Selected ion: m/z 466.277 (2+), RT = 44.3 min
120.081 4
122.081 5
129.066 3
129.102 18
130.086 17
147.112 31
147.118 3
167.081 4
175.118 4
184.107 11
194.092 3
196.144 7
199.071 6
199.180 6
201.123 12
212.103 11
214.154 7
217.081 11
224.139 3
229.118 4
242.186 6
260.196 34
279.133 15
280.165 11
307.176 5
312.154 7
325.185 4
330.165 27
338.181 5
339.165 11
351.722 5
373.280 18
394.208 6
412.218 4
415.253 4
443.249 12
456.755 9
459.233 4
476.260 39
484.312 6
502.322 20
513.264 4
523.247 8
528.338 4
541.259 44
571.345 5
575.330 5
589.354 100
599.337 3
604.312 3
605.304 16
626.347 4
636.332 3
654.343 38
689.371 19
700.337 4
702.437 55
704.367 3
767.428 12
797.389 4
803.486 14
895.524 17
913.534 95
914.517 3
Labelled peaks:
mz,ion
147.112,y1
260.196,y2
373.280,y3
502.322,y4
589.354,y5
702.437,y6
351.722,y6 2+
803.486,y7
129.102,y1-H2O
130.086,y1-NH3
242.186,y2-H2O
484.312,y4-H2O
571.345,y5-H2O
212.103,b2-H2O
325.185,b3-H2O
412.218,b4-H2O
541.259,b5-H2O
654.343,b6-H2O
767.428,b7-H2O
199.071,internal SE-H2O
201.123,internal LS
217.081,internal SE
312.154,internal LSE-H2O
330.165,internal LSE
443.249,internal LSEI
Call: QTLSEILK 99%
Mods: none
Formula: C41H74N10O14
Calculated mass: 930.5386 Da
Cleavages seen: 7 of 7
Stretches of unproven order: none

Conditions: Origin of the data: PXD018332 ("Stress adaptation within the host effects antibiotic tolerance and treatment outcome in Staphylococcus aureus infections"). Sample origin: Staphylococcus aureus. Recorded for this sample: extract: insoluble protein fraction, trypsin digest. Digestion protease: trypsin. Run on Q Exactive.